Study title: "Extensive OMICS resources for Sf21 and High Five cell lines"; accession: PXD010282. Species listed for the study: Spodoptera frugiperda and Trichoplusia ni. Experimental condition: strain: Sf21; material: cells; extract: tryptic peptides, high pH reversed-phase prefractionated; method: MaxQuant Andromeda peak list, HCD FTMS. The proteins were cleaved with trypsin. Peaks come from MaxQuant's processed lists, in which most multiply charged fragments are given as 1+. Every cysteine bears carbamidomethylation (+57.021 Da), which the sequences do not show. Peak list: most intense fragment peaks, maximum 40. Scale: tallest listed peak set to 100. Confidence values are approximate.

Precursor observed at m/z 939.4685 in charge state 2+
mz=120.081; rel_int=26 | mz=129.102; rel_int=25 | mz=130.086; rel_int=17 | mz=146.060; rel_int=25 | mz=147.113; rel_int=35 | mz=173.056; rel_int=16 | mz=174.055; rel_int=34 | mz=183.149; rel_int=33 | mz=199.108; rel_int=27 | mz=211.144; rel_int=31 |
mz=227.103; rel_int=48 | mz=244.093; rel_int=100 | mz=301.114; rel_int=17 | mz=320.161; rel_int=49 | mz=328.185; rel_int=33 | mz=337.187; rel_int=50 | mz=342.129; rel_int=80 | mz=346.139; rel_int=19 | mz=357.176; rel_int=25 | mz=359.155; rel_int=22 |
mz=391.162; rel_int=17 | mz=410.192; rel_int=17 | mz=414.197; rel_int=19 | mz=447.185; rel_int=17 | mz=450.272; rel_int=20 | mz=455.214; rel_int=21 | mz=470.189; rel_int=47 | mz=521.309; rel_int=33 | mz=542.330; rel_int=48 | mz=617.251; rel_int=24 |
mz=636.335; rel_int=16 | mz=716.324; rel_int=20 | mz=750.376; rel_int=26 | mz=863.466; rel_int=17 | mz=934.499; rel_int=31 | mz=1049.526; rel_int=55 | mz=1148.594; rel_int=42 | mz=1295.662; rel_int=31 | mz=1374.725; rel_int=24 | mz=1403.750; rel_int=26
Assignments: 147.113 is y1, 337.187 is y2, 450.272 is y3, 521.309 is y4, 636.335 is y5, 750.376 is y6, 863.466 is y7, 934.499 is y8, 1049.526 is y9, 1148.594 is y10, 1295.662 is y11, 211.144 is b2, 455.214 is b4, 129.102 is y1-H2O, 130.086 is y1-NH3, 320.161 is y2-NH3, 183.149 is a2, 199.108 is int(PE-CO), 227.103 is int(PE), 244.093 is int(DQ), 301.114 is int(NDA), 342.129 is int(PED), 391.162 is int(DQF), 414.197 is int(DALN), 470.189 is int(PEDQ), 716.324 is int(PEDQFV), 120.081 is imm. F
Leading candidate: LPEDQFVDALNDALW[+3.9949]K [probable, 90%]
Modifications: oxidation to kynurenine on W15; Formula: C85H128N20O28; Matched intensity: 74%; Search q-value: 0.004; Precursor neutral mass: 1876.922 Da; Order not fixed by the main ion series: L1-P2, E3-D4